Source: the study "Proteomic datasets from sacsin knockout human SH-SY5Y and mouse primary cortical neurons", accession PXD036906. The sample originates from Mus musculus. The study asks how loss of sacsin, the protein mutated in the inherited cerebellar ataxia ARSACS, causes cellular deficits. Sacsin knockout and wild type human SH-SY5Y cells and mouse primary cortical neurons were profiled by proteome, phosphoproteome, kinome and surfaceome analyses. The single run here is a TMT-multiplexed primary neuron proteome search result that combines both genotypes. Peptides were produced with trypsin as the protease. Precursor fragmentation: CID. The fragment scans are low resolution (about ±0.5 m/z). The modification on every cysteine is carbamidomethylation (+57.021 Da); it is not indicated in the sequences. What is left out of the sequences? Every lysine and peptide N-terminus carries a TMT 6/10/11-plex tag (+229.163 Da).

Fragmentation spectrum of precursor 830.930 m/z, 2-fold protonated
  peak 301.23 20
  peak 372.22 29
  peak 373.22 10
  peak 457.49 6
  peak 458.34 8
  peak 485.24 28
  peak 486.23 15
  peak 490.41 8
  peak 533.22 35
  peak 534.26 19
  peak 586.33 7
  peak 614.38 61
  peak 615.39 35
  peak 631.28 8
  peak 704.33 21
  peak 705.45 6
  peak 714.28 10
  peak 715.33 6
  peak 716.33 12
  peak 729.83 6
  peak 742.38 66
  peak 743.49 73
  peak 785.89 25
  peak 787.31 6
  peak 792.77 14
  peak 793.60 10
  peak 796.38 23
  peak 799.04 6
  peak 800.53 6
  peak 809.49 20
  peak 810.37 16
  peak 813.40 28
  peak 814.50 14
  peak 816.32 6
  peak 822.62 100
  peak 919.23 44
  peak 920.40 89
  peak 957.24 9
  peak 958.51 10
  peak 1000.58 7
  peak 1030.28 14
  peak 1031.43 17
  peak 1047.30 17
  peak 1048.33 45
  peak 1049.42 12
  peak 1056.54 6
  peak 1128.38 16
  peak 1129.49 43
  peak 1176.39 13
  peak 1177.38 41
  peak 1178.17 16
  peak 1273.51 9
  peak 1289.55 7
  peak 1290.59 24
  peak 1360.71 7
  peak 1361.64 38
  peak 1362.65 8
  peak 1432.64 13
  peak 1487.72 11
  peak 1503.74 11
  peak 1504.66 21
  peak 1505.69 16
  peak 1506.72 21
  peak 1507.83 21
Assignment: AALEQPCEGSLTR
Chance of being right: 0.99
Competing matches: none found
PTMs: only the fixed ones | Elemental formula: C66[13C]4H118N19[15N]O24S | Calculated mass: 1659.8453 Da | Intensity explained: 28% | Bonds covered: 6 of 12 | Protein match: Complexin-2 (Cplx2, P84086) | Position in protein: 84-96 | Order taken from the database: P6-E8, G9-R13
Fragment ions: y5+ at 533.22 | y8+ +PCE at 919.23 | y9+ +Q at 1047.30 | y10+ +E at 1176.39 | y11+ +L at 1289.55 | y12+ +A at 1360.71 | b1+ +A at 301.23 | b2+ +A at 372.22 | b3+ +L at 485.24 | b4+ +E at 614.38 | b5+ +Q at 742.38 | b8+ +PCE at 1128.38 | a3+ at 457.49 | a4+ at 586.33 | a5+ at 714.28 | b2+ isotope at 373.22